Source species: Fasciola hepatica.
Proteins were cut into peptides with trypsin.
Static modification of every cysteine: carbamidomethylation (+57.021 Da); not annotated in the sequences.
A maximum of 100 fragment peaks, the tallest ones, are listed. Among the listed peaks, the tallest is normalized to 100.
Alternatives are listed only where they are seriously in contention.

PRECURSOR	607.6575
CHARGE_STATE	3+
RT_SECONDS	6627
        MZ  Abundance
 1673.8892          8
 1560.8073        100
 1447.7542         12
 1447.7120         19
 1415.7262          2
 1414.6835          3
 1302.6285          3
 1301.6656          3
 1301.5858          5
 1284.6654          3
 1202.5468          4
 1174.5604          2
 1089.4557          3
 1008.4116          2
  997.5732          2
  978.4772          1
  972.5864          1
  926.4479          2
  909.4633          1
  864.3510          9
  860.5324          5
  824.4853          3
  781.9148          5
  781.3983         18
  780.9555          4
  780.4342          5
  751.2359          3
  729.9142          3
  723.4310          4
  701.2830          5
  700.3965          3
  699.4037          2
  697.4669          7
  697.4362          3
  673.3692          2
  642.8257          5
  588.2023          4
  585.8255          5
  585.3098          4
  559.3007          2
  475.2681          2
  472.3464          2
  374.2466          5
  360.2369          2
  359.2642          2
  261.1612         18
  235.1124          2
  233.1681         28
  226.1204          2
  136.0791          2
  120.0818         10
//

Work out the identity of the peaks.
y3 +VLK	359.2642
y4 +L	472.3464
y6 +PQ	697.4669
y7 +Y	860.5324
y8 +H	997.5732
y10^2 +GD	585.3098
y11 +D	1284.6654
y11^2	642.8257
y12 +Y	1447.7120
y13 +I	1560.8073
y14 +I	1673.8892
b2 +FI	261.1612
b3 +I	374.2466
b13^2	781.3983
a2	233.1681
int. PQ	226.1204
Imm-F	120.0818

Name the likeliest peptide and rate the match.
FIIYDGDHYPQLVLK (0.99)

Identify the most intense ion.
Ion y13 is the peak at m/z 1560.8073: the last 13 residues (IYDGDHYPQLVLK), charge 1+.

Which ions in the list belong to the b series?
b2, b3 and b13.

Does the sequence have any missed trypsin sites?
None.

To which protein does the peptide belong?
Phospholipid scramblase (D915_006364, A0A4E0RR26), residues 151 to 165.